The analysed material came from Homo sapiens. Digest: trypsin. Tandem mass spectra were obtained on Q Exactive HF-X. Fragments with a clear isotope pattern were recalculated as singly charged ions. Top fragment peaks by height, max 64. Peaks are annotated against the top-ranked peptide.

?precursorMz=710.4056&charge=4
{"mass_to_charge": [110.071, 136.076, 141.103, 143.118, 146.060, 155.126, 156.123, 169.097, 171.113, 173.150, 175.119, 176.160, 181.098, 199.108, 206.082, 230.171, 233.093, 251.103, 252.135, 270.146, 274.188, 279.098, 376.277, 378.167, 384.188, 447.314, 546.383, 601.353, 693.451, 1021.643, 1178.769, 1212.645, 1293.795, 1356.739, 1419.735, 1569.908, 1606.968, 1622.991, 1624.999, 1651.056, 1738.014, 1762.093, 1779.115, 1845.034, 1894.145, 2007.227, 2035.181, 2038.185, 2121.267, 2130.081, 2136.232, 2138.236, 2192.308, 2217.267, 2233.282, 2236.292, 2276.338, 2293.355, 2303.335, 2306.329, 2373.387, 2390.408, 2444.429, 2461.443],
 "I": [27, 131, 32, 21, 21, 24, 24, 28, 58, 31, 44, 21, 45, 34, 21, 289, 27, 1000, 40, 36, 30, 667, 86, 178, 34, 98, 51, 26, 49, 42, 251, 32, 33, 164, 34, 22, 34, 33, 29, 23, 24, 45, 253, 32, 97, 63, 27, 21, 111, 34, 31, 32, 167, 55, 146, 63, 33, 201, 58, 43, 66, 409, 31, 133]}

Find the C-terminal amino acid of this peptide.
K, that is, lysine.

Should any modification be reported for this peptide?
Reportable modification: yes; a TMT 6/10/11-plex tag on K12, a TMT 6/10/11-plex tag on K14 and a TMT 6/10/11-plex tag on K19.

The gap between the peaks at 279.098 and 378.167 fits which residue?
Difference 99.069, in line with valine (V) (residue mass 99.068).

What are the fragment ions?
376.28 → y1+
447.31 → y2+
546.38 → y3+
693.45 → y4+
1178.77 → y6+
1293.80 → y7+
1651.06 → y8+
1779.12 → y9+
1894.15 → y10+
2007.23 → y11+
2121.27 → y12+
2192.31 → y13+
2293.36 → y14+
2390.41 → y15+
2461.44 → y16+
279.10 → b2+
378.17 → b3+
1762.09 → y9-NH3+
2276.34 → y14-NH3+
2373.39 → y15-NH3+
2444.43 → y16-NH3+
251.10 → a2+
141.10 → int(AP-CO)
143.12 → int(VA-CO)
169.10 → int(AP)
171.11 → int(VA)
181.10 → int(PT-H2O)
199.11 → int(PT)
252.14 → int(APT-H2O)
270.15 → int(APT)
384.19 → int(PTAN)
601.35 → int(DQK[+229.1629])
136.08 → immonium Y
230.17 → cleaved tag

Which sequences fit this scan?
1. DYVAPTANLDQK[+229.1629]DK[+229.1629]QFVAK[+229.1629]	almost certain